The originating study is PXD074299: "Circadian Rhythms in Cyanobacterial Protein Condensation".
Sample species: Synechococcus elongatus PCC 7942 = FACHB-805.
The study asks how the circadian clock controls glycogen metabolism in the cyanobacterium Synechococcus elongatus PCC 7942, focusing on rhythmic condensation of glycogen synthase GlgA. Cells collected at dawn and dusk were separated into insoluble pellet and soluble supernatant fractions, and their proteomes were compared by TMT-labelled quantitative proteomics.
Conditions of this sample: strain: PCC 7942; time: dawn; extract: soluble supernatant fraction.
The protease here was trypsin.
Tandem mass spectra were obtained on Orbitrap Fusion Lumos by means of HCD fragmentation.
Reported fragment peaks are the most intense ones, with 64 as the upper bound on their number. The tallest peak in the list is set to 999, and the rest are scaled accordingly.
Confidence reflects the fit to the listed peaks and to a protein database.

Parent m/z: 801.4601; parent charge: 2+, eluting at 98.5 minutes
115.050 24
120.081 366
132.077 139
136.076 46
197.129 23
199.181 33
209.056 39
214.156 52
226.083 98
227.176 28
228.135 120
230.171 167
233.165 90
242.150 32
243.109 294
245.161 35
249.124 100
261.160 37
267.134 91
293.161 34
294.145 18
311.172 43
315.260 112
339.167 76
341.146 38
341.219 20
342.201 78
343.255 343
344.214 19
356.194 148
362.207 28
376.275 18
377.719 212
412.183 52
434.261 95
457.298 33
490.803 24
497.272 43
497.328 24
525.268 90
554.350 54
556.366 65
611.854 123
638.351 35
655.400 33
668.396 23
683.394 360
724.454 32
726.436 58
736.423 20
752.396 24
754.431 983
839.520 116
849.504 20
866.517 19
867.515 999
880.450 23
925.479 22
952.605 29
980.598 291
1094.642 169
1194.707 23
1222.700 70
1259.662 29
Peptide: [TMT6plex]-LPGGEALINQLFT (secure, 99%)
Mods: a TMT 6/10/11-plex tag on the N-terminus
Calculated monoisotopic mass: 1600.9027 Da
Precursor error: +1.8 ppm
Intensity explained: 79%
Bond coverage: 10 of 12
Protein's organism: Synechococcus elongatus
Peaks accounted for:
internal GG	115.050
F immonium	120.081
internal LI-28	199.181
internal QL-28	214.156
internal LI	227.176
internal IN	228.135
cleaved tag	230.171
internal LF-28	233.165
internal QL	242.150
internal NQ	243.109
y2-18	249.124
internal LF	261.160
y2	267.134
a1	315.260
internal PGGE	341.146
internal LIN	341.219
b1	343.255
internal INQ	356.194
y3-18	362.207
internal PGGEA	412.183
b3	497.328
internal PGGEAL	525.268
b4	554.350
a5	655.400
b5	683.394
a6	726.436
b6-18	736.423
b6	754.431
a7	839.520
b7-18	849.504
b7	867.515
a8	952.605
b8	980.598
b9	1094.642
a10	1194.707
b10	1222.700
y12	1259.662